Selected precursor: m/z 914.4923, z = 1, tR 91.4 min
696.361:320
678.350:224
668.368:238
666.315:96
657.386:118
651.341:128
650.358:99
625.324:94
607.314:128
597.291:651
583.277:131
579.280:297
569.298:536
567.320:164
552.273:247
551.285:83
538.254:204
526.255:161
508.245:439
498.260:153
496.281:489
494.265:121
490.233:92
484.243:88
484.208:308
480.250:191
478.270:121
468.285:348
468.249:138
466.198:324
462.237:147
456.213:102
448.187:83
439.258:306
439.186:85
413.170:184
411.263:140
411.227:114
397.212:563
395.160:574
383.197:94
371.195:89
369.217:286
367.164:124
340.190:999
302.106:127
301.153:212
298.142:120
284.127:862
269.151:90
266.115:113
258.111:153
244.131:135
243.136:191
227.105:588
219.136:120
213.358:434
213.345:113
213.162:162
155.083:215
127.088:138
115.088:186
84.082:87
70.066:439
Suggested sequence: AEGPELVSL [0.65]; or EGPEAVLTV [0.30]
Neutral mass: 913.485 Da
Assigned peaks (first sequence): b6 = 597.291, a6 = 569.298, Imm-P = 70.066, b5-H2O = 466.198, b7 = 696.361, b5 = 484.208, b6-H2O = 579.280, a7 = 668.368, b7-H2O = 678.350, b3 = 258.111, y2 = 219.136, y6 = 657.386, a5 = 456.213
Likely also present: GPEELVASL/1 at m/z 914.48, with b2 = 155.083, b3 = 284.127, b4 = 413.170, b5 = 526.255, b6 = 625.324

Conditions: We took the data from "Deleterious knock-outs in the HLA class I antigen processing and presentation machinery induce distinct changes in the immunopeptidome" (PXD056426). Biological source: Homo sapiens. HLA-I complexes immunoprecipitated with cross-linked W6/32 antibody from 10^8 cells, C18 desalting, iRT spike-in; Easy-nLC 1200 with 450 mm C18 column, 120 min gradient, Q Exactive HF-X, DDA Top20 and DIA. The experiment did not involve protease digestion of the sample. The method of fragmentation was HCD.